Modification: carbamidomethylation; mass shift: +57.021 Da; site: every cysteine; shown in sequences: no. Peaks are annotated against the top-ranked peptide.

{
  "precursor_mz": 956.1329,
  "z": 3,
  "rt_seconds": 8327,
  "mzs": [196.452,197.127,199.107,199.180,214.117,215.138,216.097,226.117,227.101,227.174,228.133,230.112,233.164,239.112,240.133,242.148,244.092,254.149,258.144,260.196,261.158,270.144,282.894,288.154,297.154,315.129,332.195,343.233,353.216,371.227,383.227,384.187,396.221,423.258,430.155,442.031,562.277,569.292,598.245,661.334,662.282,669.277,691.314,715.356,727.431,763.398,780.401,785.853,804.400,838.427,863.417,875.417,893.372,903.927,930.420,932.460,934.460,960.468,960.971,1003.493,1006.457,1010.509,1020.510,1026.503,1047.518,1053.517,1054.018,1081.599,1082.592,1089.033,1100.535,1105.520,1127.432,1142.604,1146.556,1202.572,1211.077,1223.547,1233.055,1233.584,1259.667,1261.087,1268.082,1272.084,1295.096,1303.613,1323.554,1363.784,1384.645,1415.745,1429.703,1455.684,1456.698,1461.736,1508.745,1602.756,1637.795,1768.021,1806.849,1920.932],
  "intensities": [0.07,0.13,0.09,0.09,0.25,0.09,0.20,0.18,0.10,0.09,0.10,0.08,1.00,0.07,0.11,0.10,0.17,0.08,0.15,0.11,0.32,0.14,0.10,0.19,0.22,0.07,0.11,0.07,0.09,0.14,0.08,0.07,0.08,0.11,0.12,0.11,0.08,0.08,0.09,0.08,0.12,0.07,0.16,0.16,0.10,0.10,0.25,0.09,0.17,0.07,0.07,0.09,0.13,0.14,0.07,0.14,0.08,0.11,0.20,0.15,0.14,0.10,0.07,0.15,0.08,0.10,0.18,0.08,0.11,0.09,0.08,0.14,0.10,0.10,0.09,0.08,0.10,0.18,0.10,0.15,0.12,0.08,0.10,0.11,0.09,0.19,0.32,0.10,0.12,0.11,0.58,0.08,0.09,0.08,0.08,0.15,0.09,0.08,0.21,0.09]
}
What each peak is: {"260.20": "y2+ +LK", "423.26": "y3+ +Y", "838.43": "y7+", "1026.50": "y9+ +ST", "1384.65": "y12+ +DDK", "1455.68": "y13+ +A", "1602.76": "y14+ +F", "875.42": "y15++ +F", "1806.85": "y16+ +G", "903.93": "y16++", "960.47": "y17++ +I", "1053.52": "y19++ +SV", "1089.03": "y20++ +A", "1146.56": "y21++ +D", "1268.08": "y23++ +DQ", "1303.61": "y24++ +A", "261.16": "b2+ +FI", "332.20": "b3+ +A", "569.29": "y10-NH3++", "930.42": "b9-NH3+", "1006.46": "b19-NH3++", "1295.10": "b24-H2O++", "233.16": "a2+", "240.13": "int ASV-H2O", "258.14": "int ASV", "315.13": "int ADQ", "371.23": "int ASVI", "430.16": "int ADQD", "960.97": "y17++ isotope", "1054.02": "y19++ isotope", "1456.70": "y13+ isotope"}
Putative peptide: FIADQDASVIGFFADDKSTSQAEYLK
Reliability: 99%
Other contenders: none close
Formula: C129H192N30O44
Theoretical neutral mass: 2865.3709 Da
Explained intensity: 36%
Protein: Protein disulfide-isomerase (PDIA3, A0A671XUZ4)
Measured neutral mass: 2865.377 Da
Order not shown by the fragments: F1-I2, D4-Q5, S8-V9, D15-K17, S18-T19, S20-E23, L25-K26

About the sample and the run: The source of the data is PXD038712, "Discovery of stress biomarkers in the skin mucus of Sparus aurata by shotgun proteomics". The sample was obtained from Sparus aurata. Digestion protease: trypsin. Instrument of acquisition: Q Exactive.